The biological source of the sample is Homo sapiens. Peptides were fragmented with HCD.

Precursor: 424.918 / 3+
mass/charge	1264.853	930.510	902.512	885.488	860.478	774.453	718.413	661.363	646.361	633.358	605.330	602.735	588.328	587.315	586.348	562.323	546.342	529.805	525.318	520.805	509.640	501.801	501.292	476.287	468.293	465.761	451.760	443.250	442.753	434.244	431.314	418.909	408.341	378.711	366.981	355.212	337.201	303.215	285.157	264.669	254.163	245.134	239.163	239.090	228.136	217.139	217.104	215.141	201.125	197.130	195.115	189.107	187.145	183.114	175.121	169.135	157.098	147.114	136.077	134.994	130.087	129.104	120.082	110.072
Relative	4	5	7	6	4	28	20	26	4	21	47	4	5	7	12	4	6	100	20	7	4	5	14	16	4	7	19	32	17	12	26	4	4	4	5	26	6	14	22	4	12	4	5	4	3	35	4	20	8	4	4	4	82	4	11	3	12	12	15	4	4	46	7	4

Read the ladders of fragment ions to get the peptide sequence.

The precursor m/z of 424.918 at charge 3+ translates to a neutral mass of 1271.732 Da.

y series, read from the C-terminus, starting from water plus a proton (19.018):
y1 147.114: +128.096 = K
y2 303.215: +156.101 = R
y3 431.314: +128.099 = K
y4 546.342: +115.028 = D
y5 661.363: +115.021 = D
y6 774.453: +113.090 = L/I
y7 902.512: +128.059 = Q
Remainder from the last y ion to MH+: 370.23 = an open gap

These steps get as far as <gap 370.23>QLDDKRK, leaving the gaps open. Any L could be I.

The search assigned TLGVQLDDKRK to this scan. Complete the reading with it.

TLGV accounts for the 370.23 gap (calc. 370.222).
Whole peptide: calculated 1271.720 Da, measured 1271.732.

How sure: 99%
Fragment ions: y1 +K at 147.114, y2 +R at 303.215, y3 +K at 431.314, y4 +D at 546.342, y5 +D at 661.363, y6 +L at 774.453, y7 +Q at 902.512, y7++ at 451.760, y8++ +V at 501.292, y9++ +G at 529.805, y10++ +L at 586.348, b2 +TL at 215.141, y1-H2O at 129.104, y1-NH3 at 130.087, y4-H2O++ at 264.669, y7-NH3 at 885.488, y7-H2O++ at 442.753, y7-NH3++ at 443.250, y9-H2O++ at 520.805, b2-H2O at 197.130, a2 at 187.145, p-H2O+++ at 418.909, int GV at 157.098, int VQ at 228.136, int GVQ at 285.157